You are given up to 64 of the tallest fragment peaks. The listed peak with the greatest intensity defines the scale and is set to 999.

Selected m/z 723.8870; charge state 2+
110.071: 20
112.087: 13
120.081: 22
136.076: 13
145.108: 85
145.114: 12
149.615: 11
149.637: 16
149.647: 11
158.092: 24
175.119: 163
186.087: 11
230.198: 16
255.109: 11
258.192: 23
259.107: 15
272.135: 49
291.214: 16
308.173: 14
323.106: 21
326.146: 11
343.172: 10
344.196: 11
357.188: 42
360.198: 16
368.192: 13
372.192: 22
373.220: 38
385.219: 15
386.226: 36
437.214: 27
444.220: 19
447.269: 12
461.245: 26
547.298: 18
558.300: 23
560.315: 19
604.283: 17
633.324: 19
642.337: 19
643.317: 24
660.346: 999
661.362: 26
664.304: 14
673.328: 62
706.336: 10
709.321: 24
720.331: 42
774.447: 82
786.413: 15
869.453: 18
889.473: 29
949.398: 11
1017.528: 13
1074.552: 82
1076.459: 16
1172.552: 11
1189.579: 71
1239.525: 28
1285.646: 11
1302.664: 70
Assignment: (itraq4)-IDGQN(deam)LTVTGQR, 99%
Matched intensity: 33% | Bonds covered: 10 of 11 | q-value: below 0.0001 | Source protein: Heat shock protein beta-9 (Hspb9, Q9DAM3) | Residues: 75-86 | Precursor neutral mass: 1445.759 Da
Fragment matches: {"112.09": "Imm-R-NH3", "145.11": "tag ion", "158.09": "y1-NH3", "175.12": "y1", "230.20": "a1", "258.19": "b1", "343.17": "y3-NH3", "360.20": "y3", "373.22": "b2", "444.22": "y4-NH3", "461.25": "y4", "558.30": "b4", "560.32": "y5", "661.36": "y6", "673.33": "b5", "774.45": "y7", "786.41": "b6", "869.45": "b7-H2O", "889.47": "y8", "1017.53": "y9", "1074.55": "y10", "1172.55": "y11-NH3", "1189.58": "y11"}

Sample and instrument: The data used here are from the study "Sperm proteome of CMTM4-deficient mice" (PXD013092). Sample: Mus musculus. Experimental condition: material: sperm; itraq mix: Cmtm4 knockout and wild type. Peptides were generated by digestion with trypsin. The instrument in this experiment was Q Exactive.